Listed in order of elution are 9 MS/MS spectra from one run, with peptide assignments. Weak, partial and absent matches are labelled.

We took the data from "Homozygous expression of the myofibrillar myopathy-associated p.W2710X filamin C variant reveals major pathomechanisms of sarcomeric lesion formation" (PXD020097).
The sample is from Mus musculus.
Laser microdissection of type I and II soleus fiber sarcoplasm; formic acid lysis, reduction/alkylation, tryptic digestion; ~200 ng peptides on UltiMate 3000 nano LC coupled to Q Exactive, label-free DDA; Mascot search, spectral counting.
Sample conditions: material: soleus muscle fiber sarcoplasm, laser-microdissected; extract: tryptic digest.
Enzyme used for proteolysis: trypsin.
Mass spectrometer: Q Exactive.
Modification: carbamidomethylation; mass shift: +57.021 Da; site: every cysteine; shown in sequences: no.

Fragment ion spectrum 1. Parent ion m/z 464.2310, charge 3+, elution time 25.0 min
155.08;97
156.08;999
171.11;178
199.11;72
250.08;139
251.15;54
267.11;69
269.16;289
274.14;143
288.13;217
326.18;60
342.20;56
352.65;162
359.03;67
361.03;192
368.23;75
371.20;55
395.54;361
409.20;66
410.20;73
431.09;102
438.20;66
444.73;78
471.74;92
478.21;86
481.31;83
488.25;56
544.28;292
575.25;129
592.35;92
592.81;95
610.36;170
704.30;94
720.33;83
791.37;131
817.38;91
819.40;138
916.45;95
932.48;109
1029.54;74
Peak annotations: nothing assigned
Leading candidate: none found
Measured neutral mass: 1389.671 Da

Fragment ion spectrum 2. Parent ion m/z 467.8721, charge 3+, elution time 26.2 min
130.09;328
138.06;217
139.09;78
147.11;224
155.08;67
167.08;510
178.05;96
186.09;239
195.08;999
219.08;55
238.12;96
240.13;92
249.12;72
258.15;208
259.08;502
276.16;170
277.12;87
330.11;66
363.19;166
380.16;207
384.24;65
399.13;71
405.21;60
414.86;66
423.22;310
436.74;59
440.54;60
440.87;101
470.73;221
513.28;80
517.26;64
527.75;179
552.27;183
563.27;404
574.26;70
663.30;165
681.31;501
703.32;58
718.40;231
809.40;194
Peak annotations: 147.11 is y1 +K; 276.16 is y2 +E; 423.22 is y3 +F; 552.27 is y4 +E; 681.31 is y5 +E; 809.40 is y6 +K; 405.21 is y6(2+); 470.73 is y7(2+) +M; 527.75 is y8(2+) +N; 563.27 is y9(2+) +A; 130.09 is y1-17; 258.15 is y2-18; 663.30 is y5-18; 259.08 is b2-18; 330.11 is b3-18; 186.09 is int. AN; 219.08 is int. M(+15.99)A; 249.12 is int. EF-28; 277.12 is int. EF
Leading candidate: EM(+15.99)ANMKEEFEK (prob. 99%)
Precursor error: -0.5 ppm
Cleavages seen: 9 of 10
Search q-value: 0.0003
From protein: Myosin-1 (Myh1, Q5SX40)
Taxon: Mus musculus
Measured neutral mass: 1400.594 Da
Order not fixed by the main ion series: E1-M2

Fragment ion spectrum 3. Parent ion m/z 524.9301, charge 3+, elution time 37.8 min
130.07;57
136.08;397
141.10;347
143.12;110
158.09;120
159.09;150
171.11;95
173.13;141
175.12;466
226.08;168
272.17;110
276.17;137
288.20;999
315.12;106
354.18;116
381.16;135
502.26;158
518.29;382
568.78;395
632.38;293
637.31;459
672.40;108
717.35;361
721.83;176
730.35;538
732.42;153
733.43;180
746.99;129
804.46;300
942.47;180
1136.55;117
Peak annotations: nothing assigned
Leading candidate: unassigned
Measured neutral mass: 1571.768 Da

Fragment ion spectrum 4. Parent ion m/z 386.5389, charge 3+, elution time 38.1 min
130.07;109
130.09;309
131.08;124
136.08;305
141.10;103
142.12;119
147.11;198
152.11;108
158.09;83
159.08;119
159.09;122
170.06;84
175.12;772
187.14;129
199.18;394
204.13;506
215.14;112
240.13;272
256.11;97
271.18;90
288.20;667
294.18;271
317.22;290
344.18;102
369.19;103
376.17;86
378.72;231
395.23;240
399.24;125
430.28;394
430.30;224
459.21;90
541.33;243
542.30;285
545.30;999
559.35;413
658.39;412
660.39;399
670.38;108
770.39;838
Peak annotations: 147.11 is y1 +K; 294.18 is y2 +F; 395.23 is y3 +T; 542.30 is y4 +F; 770.39 is y6 +PM; 159.08 is b2 +GT; 130.09 is y1-17; 131.08 is a2; 376.17 is int. PMF
Leading candidate: GTTKPMFTFK (prob. 95%)
Precursor error: -0.2 ppm
Cleavages seen: 6 of 9
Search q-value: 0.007
From protein: Synaptopodin-2 (Synpo2, Q91YE8)
Taxon: Mus musculus
Measured neutral mass: 1156.595 Da
Order not fixed by the main ion series: G1-T2, T3-K4, P5-M6

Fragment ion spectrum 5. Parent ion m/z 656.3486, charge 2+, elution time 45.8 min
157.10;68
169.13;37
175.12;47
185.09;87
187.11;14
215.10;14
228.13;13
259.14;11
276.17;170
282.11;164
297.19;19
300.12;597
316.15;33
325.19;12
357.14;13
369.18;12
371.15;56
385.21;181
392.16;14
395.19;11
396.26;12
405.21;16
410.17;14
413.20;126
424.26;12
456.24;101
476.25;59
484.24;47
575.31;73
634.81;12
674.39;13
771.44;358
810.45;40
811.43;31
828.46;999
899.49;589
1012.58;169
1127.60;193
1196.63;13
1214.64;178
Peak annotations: nothing assigned
Leading candidate: no confident match
Measured neutral mass: 1310.683 Da

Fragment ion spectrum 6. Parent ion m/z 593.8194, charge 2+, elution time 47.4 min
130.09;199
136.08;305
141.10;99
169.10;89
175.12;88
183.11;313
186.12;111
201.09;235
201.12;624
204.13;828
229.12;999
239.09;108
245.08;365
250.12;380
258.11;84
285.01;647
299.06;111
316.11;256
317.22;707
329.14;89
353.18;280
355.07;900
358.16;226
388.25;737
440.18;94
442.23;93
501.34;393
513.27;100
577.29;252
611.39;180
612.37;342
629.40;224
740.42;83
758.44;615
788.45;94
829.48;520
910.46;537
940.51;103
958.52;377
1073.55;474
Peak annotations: nothing assigned
Leading candidate: unidentified
Measured neutral mass: 1185.624 Da

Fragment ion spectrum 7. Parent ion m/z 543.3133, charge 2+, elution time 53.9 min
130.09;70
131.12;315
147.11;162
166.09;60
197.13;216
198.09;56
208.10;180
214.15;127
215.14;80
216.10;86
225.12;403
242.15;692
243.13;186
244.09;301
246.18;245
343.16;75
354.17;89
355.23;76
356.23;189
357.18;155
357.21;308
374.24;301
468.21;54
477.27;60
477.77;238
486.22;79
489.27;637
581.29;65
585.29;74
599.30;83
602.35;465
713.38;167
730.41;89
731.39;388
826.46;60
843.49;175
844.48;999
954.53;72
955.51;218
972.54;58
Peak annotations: 147.11 is y1 +K; 374.24 is y3 +LN; 844.48 is y7; 972.54 is y8 +Q; 242.15 is b2 +LQ; 357.18 is b3 +D; 486.22 is b4 +E; 599.30 is b5 +L; 130.09 is y1-17; 356.23 is y3-18; 357.21 is y3-17; 826.46 is y7-18; 954.53 is y8-18; 955.51 is y8-17; 477.77 is y8-18(2+); 225.12 is b2-17; 468.21 is b4-18; 581.29 is b5-18; 214.15 is a2; 215.14 is int. EL-28; 216.10 is int. QD-28; 243.13 is int. EL; 244.09 is int. QD
Leading candidate: LQDELLLNK (prob. 98%)
Precursor error: -0.7 ppm
Cleavages seen: 7 of 8
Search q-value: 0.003
From protein: Liprin-alpha-3 (Ppfia3, P60469)
Taxon: Mus musculus
Measured neutral mass: 1084.612 Da
Order not fixed by the main ion series: L7-N8

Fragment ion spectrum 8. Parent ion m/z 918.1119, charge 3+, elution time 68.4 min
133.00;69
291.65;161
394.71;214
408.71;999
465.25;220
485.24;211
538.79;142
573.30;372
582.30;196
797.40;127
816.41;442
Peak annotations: 485.24 is b4; 582.30 is b5 +P; 291.65 is b5(2+); 816.41 is b7 +PH; 408.71 is b7(2+); 465.25 is b8(2+) +I; 538.79 is b9(2+) +F; 573.30 is b10-18(2+)
Leading candidate: RQEAPPHIFSISDNAYQFM(+15.99)LTDR (prob. 60%); alternatively anything else (prob. 40%)
Measured neutral mass: 2751.314 Da

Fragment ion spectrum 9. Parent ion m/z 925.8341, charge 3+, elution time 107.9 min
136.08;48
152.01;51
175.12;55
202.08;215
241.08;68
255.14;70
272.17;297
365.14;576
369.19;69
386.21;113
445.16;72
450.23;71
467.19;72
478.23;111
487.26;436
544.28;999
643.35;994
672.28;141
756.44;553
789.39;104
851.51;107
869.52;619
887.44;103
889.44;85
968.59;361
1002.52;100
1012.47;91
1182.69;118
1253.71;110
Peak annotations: nothing assigned
Leading candidate: no peptide assigned
Measured neutral mass: 2774.480 Da